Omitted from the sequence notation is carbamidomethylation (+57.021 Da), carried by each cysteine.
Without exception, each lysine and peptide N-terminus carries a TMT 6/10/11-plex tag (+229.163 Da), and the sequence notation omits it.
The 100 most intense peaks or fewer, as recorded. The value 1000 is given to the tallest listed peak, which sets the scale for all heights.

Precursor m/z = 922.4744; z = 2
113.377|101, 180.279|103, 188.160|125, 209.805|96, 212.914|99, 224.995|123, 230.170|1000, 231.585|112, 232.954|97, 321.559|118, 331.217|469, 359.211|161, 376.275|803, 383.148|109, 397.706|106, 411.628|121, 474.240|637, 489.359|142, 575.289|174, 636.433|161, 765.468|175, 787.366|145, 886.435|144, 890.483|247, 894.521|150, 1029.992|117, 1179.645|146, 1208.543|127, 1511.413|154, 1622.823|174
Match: EDTM[Oxidation]EVEEFLK, 99%
Modifications: oxidation on M4
Error: +0.9 ppm
Matched intensity: 67%
Measured neutral mass: 1842.934 Da
Stretches of unproven order: M4-V6
Labelled peaks: cleaved tag at 230.170, a1+ at 331.217, b1+ at 359.211, y1+ at 376.275, b2+ at 474.240, y2+ at 489.359, b3+ at 575.289, y3+ at 636.433, y4+ at 765.468, b5-CH4SO+ at 787.366, b6-CH4SO+ at 886.435, y5+ at 894.521, b8+ at 1208.543

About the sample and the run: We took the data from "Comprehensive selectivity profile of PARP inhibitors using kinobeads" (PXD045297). The sample was prepared from Homo sapiens. Recorded for this sample: material: lysate mix of HEK293, K-562, HepG2 cells and placenta; method: kinobeads pull-down, TMT labelled. Digested with trypsin.